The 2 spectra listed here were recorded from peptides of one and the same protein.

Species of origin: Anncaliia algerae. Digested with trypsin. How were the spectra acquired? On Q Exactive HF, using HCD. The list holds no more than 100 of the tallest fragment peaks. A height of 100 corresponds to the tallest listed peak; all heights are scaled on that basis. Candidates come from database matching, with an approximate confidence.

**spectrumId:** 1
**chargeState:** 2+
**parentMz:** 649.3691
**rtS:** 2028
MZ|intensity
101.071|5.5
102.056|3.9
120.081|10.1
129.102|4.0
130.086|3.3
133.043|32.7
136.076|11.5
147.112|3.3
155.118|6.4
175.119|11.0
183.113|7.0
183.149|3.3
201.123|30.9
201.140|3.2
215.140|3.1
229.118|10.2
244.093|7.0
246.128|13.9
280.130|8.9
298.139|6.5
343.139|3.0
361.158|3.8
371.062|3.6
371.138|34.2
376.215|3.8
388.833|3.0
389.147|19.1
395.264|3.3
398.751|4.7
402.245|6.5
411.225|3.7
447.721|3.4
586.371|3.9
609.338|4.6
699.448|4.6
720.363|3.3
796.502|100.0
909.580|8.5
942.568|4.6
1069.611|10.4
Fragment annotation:
175.12  y1
402.25  y3
586.37  y5
699.45  y6
796.50  y7
398.75  y7 2+
909.58  y8
1069.61  y9
229.12  b2
389.15  b3
371.14  b3-H2O
102.06  a1
201.12  a2
361.16  a3
395.26  internal IPLA
101.07  imm. Q
133.04  imm. C(cam)
Ranking:
* EVC[+57.0215]IPLALVQR, probability 0.99

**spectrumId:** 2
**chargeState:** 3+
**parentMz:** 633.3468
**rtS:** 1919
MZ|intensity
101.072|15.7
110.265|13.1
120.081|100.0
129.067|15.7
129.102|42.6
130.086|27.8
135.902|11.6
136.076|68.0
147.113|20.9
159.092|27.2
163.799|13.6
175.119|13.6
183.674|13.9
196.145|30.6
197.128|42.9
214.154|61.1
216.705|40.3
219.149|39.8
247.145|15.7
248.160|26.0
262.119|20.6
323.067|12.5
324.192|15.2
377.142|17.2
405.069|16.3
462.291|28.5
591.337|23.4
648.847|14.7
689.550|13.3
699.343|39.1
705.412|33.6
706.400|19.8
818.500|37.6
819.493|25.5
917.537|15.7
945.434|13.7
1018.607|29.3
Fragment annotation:
147.11  y1
248.16  y2
462.29  y4
705.41  y6
818.50  y7
1018.61  y9
591.34  y10 2+
648.85  y11 2+
129.10  y1-H2O
130.09  y1-NH3
324.19  b3-NH3
699.34  b6-H2O
101.07  a1
214.15  a2
219.15  internal VF-CO
247.15  internal VF
262.12  internal FN
377.14  internal FND
120.08  imm. F
136.08  imm. Y
Ranking:
* QIVFNDYTVIKDTLTK, probability 0.99

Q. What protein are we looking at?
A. Uncharacterized protein (H312_03032, A0A059EXF8).

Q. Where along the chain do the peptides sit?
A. QIVFNDYTVIKDTLTK (83-98), EVCIPLALVQR (304-314).

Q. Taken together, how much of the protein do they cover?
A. covered=27; length=391 residues; coverage=7%